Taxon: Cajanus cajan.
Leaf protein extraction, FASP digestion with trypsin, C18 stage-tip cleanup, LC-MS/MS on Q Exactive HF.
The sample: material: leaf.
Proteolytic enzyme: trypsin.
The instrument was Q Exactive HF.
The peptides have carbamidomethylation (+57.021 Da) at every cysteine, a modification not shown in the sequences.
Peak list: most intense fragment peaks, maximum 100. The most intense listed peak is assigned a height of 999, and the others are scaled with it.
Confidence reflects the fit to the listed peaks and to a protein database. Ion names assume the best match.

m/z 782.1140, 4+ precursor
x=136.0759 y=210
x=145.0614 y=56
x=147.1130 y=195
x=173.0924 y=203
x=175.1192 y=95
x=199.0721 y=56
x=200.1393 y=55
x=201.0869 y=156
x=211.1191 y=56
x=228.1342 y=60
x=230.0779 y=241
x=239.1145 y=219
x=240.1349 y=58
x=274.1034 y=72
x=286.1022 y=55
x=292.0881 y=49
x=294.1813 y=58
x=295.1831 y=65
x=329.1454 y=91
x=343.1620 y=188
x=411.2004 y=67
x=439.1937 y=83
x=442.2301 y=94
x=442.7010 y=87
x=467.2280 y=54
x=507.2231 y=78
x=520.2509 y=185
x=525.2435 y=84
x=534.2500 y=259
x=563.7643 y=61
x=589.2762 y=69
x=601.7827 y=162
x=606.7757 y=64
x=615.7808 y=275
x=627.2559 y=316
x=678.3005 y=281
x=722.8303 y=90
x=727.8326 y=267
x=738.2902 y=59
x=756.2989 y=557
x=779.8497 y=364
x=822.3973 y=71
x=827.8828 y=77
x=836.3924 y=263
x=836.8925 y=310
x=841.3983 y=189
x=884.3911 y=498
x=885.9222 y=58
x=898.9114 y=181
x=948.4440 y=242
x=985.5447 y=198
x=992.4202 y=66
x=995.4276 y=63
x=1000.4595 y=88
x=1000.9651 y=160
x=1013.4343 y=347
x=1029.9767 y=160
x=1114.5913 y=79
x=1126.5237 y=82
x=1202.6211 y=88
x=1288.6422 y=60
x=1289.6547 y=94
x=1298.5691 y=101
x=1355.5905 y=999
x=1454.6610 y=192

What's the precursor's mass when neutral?
First m/z − 1.00728, then × 4: 3124.427 Da.

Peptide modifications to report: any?
No, nothing to report.

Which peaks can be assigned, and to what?
y1 +R 175.1192; y3 +YE 467.2280; y4 +C 627.2559; y5 +E 756.2989; y6 +K 884.3911; y6^2 442.7010; y7 +E 1013.4343; y7^2 507.2231; y8 +I 1126.5237; y8^2 563.7643; y10 +GD 1298.5691; y11 +G 1355.5905; y11^2 678.3005; y12 +V 1454.6610; y12^2 727.8326; y14^2 +NL 841.3983; y15^2 +D 898.9114; y16^2 +V 948.4440; y17^2 +Y 1029.9767; b2 +AE 201.0869; b4 +TH 439.1937; b9^2 534.2500; b10^2 +Y 615.7808; b12^2 +VD 722.8303; b13^2 +N 779.8497; b14^2 +L 836.3924; b15^2 +V 885.9222; b18^2 +GGD 1000.4595; y5-H2O 738.2902; y7-H2O 995.4276; b9-H2O^2 525.2435; b10-H2O^2 606.7757; b14-NH3^2 827.8828; a2 173.0924; a4 411.2004; int NL-CO 200.1393; int TH-CO 211.1191; int NL 228.1342; int DN 230.0779; int TH 239.1145; int VDN 329.1454; int DNL 343.1620; int VDNL 442.2301; Y immonium 136.0759; b14^2 isotope 836.8925; b18^2 isotope 1000.9651

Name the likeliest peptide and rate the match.
AETHKFESHYVDNLVGGDIEKECYER (high, 99%)

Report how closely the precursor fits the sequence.
The calculated m/z equals 782.1122; accordingly, the error equals +2.3 ppm.

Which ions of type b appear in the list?
b2, b4, b9, b10, b12, b13, b14, b15 and b18.

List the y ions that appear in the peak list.
y1, y3, y4, y5, y6, y7, y8, y10, y11, y12, y14, y15, y16 and y17.